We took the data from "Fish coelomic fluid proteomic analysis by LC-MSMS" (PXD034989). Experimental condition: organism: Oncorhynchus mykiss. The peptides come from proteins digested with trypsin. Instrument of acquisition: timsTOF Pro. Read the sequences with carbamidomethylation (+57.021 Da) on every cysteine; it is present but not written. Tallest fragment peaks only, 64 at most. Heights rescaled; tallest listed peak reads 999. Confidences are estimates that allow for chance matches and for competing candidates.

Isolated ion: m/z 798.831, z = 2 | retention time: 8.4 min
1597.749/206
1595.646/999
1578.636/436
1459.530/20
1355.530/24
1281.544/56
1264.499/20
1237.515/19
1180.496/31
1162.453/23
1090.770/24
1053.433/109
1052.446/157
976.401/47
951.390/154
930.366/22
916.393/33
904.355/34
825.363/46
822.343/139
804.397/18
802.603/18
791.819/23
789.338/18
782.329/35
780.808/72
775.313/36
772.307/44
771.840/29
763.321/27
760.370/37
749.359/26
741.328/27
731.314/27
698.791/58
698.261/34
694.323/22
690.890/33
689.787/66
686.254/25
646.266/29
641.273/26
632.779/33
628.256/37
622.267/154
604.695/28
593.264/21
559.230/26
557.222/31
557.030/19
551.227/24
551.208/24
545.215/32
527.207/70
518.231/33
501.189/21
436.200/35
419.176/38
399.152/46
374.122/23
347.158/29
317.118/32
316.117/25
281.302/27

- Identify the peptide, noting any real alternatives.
  AEDTQTEEAADSDSK (99%)

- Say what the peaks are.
  436.200 y4 | 551.227 y5 +D | 622.267 y6 +A | 347.158 y7(2+) +A | 822.343 y8 +E | 951.390 y9 +E | 1052.446 y10 +T | 1180.496 y11 +Q | 1281.544 y12 +T | 641.273 y12(2+) | 698.791 y13(2+) +D | 763.321 y14(2+) +E | 316.117 b3 +AED | 545.215 b5 +TQ | 646.266 b6 +T | 775.313 b7 +E | 904.355 b8 +E | 419.176 y4-NH3 | 1264.499 y12-NH3 | 689.787 y13-H2O(2+) | 399.152 b4-H2O | 527.207 b5-H2O | 628.256 b6-H2O